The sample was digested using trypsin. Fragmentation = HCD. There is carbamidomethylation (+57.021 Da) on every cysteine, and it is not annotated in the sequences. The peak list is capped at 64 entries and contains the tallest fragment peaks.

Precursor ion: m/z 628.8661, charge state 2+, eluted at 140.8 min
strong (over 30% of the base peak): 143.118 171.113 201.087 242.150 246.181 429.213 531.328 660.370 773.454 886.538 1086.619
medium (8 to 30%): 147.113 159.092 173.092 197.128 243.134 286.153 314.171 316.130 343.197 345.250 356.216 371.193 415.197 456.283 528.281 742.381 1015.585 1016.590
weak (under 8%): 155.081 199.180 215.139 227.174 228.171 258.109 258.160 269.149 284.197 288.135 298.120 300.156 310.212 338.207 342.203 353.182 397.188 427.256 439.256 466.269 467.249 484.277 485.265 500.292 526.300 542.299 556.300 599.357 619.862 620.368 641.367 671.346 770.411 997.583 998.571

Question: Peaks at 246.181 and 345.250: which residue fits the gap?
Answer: The residue mass of valine (V) is 99.068, which matches the gap of 99.069.

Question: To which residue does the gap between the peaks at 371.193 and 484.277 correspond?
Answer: Taking the difference yields 113.084, in agreement with leucine or isoleucine (L/I), residue mass 113.084.

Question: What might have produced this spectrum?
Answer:
* GLAEILEWVVK 99%

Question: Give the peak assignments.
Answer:
* 143.12 = a2
* 147.11 = y1
* 159.09 = immonium W
* 171.11 = b2
* 173.09 = int AE-28
* 199.18 = int IL-28
* 201.09 = int AE
* 215.14 = int EI-28
* 227.17 = int IL
* 228.17 = y2-18
* 242.15 = b3
* 243.13 = int EI
* 246.18 = y2
* 258.16 = int WV-28
* 286.15 = int WV
* 288.14 = int EW-28
* 298.12 = int EW-18
* 314.17 = int LAE
* 316.13 = int EW
* 338.21 = int EIL-18
* 343.20 = a4
* 345.25 = y3
* 353.18 = b4-18
* 356.22 = int EIL
* 371.19 = b4
* 397.19 = int EWV-18
* 415.20 = int EWV
* 427.26 = int LAEI
* 429.21 = int LEW
* 456.28 = a5
* 466.27 = b5-18
* 484.28 = b5
* 528.28 = int LEWV
* 531.33 = y4
* 542.30 = int ILEW
* 619.86 = precursor-18^2
* 620.37 = precursor-18^2 isotope
* 660.37 = y5
* 773.45 = y6
* 886.54 = y7
* 1015.59 = y8
* 1016.59 = y8 isotope
* 1086.62 = y9

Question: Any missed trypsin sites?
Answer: No, none.